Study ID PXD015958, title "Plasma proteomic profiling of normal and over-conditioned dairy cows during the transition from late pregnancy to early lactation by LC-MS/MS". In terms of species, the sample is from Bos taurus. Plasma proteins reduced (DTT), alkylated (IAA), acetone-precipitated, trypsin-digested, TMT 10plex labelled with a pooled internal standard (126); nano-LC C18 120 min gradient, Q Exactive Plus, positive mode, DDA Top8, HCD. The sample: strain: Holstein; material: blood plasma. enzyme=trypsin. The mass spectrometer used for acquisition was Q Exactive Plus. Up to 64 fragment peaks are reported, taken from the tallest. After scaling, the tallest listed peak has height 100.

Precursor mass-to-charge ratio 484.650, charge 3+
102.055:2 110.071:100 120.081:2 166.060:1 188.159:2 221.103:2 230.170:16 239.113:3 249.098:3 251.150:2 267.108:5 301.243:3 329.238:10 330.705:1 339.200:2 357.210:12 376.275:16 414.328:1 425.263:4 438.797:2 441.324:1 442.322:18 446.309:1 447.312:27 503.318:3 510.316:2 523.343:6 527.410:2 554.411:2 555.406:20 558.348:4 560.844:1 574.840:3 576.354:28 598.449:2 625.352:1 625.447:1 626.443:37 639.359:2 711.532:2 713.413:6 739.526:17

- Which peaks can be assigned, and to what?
  376.275 = y1 +K[TMT6plex], 447.312 = y2 +A, 576.354 = y3 +E, 713.413 = y4 +H, 357.210 = y4 2+, 329.238 = b1 +[TMT6plex]-V, 442.322 = b2 +L, 555.406 = b3 +I, 626.443 = b4 +A, 739.526 = b5 +L, 438.797 = b6 2+ +H, 503.318 = b7 2+ +E, 558.348 = y3-H2O, 301.243 = a1, 414.328 = a2, 527.410 = a3, 598.449 = a4, 711.532 = a5, 239.113 = internal HE-CO, 249.098 = internal HE-H2O, 251.150 = internal LH, 267.108 = internal HE, 102.055 = immonium E, 110.071 = immonium H, 230.170 = cleaved tag

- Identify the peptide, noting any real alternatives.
  [TMT6plex]-VLIALHEAK[TMT6plex], 0.99

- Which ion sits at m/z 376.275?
  That peak, m/z 376.275, is y1: the last residue (K), charge 1+.

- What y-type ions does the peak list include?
  y1, y2, y3 and y4.